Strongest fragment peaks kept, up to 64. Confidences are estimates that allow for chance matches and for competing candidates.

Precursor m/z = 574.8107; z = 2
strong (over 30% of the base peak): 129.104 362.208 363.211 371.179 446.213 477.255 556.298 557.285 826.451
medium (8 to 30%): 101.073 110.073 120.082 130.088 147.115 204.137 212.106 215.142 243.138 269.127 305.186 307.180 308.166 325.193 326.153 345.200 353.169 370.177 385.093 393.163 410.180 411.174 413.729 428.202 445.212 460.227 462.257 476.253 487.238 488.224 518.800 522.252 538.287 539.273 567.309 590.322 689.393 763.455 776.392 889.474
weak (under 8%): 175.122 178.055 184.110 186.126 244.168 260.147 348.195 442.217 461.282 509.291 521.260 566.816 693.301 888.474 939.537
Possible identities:
  MKIDAQSLDK, 90%
PTMs: none | Formula: C48H85N13O17S | Calculated monoisotopic mass: 1147.5907 Da | Error: +14.0 ppm | Explained intensity: 15% | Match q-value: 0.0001 | From protein: o-succinylbenzoate synthase (menC, A0AB35G0K3) | Residues: 166-175 | Neutral mass: 1147.607 Da
Assignments: 147.115 -> y(1) +K, 462.257 -> y(4) +SLD, 590.322 -> y(5) +Q, 776.392 -> y(7) +DA, 889.474 -> y(8) +I, 509.291 -> y(9)^2 +K, 260.147 -> b(2) +MK, 129.104 -> y(1)-H2O, 130.088 -> y(1)-NH3, 101.073 -> imm. Q

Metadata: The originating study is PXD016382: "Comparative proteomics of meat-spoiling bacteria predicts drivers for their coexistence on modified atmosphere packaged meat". Experimental condition: material: bacterial cells; medium: meat simulation medium; time: exponential growth phase. Digestion was done with trypsin. The spectra come from Q Exactive HF-X, and fragmentation was by HCD.